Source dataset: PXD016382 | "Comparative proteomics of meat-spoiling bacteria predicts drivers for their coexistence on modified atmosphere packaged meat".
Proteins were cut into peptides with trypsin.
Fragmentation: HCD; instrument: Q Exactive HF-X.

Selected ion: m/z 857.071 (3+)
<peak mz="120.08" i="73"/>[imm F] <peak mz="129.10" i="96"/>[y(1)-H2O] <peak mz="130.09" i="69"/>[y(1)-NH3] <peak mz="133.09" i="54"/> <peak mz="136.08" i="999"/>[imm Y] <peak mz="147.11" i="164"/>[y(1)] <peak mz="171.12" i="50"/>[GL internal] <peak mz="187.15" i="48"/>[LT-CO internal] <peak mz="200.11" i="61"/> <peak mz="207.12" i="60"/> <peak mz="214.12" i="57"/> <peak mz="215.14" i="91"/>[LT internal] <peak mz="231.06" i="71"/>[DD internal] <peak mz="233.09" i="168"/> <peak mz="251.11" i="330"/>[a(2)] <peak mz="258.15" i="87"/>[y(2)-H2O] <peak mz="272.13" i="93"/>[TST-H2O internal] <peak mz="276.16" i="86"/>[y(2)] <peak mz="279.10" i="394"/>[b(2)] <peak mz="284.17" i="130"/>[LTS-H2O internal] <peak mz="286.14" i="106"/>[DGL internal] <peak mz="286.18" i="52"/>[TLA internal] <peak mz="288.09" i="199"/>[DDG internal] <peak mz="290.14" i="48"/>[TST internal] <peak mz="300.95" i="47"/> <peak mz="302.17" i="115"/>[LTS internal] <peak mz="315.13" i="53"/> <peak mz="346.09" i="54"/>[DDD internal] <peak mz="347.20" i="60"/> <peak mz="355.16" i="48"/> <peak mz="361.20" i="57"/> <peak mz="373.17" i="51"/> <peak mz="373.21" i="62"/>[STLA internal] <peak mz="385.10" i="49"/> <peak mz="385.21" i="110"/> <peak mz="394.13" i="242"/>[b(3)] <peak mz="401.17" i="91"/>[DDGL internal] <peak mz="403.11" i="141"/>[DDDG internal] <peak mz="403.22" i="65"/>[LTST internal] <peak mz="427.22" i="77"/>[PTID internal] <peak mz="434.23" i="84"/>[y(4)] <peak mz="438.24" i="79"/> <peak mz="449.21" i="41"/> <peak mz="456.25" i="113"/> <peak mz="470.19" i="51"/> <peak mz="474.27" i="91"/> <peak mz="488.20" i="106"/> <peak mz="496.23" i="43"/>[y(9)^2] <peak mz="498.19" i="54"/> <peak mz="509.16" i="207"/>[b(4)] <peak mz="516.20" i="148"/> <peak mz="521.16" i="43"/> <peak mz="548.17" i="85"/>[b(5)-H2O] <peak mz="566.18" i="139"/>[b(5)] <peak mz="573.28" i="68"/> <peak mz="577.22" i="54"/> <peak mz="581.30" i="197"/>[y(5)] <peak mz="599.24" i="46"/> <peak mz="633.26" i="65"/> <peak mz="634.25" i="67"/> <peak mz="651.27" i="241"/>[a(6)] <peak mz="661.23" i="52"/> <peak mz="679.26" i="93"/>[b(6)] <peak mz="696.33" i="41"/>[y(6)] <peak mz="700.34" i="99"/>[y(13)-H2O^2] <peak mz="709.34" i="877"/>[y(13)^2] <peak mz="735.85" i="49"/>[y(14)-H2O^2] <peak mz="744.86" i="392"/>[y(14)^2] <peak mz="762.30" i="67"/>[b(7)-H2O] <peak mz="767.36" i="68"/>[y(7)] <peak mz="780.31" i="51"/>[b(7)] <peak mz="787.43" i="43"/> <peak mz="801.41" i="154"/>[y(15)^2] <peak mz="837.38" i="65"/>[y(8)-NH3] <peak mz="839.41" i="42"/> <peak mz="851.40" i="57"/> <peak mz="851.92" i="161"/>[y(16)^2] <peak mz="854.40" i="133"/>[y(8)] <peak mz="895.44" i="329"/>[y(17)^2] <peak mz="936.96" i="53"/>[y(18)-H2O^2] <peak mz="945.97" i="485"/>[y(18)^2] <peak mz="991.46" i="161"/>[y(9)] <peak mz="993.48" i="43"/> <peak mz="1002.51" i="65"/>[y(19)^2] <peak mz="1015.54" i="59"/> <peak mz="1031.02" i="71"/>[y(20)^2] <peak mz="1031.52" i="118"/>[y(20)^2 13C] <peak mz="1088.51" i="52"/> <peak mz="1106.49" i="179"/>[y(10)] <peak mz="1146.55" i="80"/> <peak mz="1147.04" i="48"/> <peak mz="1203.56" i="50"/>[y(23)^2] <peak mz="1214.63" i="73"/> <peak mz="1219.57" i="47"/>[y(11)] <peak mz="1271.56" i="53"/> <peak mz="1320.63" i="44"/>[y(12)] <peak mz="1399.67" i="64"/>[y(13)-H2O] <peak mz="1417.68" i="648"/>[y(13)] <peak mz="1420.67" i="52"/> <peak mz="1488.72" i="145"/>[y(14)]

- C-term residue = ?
  Lysine [K].

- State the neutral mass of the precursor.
  From (m/z − 1.00728) × 3 we get 2568.191 Da.

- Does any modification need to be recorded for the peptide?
  None.

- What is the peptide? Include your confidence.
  {"YDDDGLTSTLAPTIDHSADFSAEK": "99%"}

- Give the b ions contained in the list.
  b2, b3, b4, b5, b6 and b7.

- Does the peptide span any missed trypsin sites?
  None were missed.

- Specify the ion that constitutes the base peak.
  m/z 136.08 is labelled imm Y, which refers to the immonium ion of tyrosine.

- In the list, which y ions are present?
  y1, y2, y4, y5, y6, y7, y8, y9, y10, y11, y12, y13, y14, y15, y16, y17, y18, y19, y20 and y23.